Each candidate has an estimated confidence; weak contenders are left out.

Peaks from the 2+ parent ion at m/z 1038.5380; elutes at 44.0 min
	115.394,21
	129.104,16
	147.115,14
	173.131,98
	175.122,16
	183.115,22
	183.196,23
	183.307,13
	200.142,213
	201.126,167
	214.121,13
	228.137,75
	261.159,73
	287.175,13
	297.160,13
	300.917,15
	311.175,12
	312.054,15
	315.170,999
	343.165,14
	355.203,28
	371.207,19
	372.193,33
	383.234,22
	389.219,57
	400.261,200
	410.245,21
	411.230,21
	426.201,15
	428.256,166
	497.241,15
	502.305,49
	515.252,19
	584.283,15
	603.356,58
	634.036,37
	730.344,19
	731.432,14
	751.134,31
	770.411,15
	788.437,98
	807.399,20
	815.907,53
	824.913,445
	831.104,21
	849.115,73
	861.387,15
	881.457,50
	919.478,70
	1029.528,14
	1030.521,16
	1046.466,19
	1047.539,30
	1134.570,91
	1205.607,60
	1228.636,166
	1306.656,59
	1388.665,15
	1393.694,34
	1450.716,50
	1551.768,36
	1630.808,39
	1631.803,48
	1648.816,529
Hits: {"TVNIPTGSTASQMGQTLQNK": "confident"}
Modified residues: none
Explained intensity: 87%
Bond coverage: 17 of 19
Source protein: Endolytic transglycosylase MltG (C122C_0841, A0A9Q3SYC5)
Protein positions: 77-96
Precursor neutral mass: 2075.061 Da
Matched peaks: y(1)-H2O = 129.104 | y(1) = 147.115 | a(2) = 173.131 | b(2)-H2O = 183.115 | internal NI-CO = 200.142 | b(2) = 201.126 | internal VN = 214.121 | internal NI = 228.137 | y(2) = 261.159 | a(3) = 287.175 | b(3)-H2O = 297.160 | b(3) = 315.170 | internal PTGS = 343.165 | y(3)-H2O = 371.207 | y(3)-NH3 = 372.193 | y(3) = 389.219 | a(4) = 400.261 | b(4)-H2O = 410.245 | b(4)-NH3 = 411.230 | b(4) = 428.256 | y(4) = 502.305 | internal PTGSTA = 515.252 | y(5) = 603.356 | b(8) = 770.411 | y(7) = 788.437 | y(16)-H2O++ = 815.907 | y(16)++ = 824.913 | y(17)++ = 881.457 | y(8) = 919.478 | b(11) = 1029.528 | y(9)-NH3 = 1030.521 | y(9) = 1047.539 | y(10) = 1134.570 | y(11) = 1205.607 | y(12) = 1306.656 | y(13) = 1393.694 | y(14) = 1450.716 | y(15) = 1551.768 | y(16)-H2O = 1630.808 | y(16)-NH3 = 1631.803 | y(16) = 1648.816

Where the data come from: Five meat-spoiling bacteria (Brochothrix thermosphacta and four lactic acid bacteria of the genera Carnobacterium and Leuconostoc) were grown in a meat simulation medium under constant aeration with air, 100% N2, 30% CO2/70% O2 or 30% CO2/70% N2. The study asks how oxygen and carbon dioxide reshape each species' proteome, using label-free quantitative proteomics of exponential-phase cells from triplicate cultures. For digestion, trypsin was used. The peptide ions were fragmented by HCD; the mass spectrometer was Q Exactive HF-X.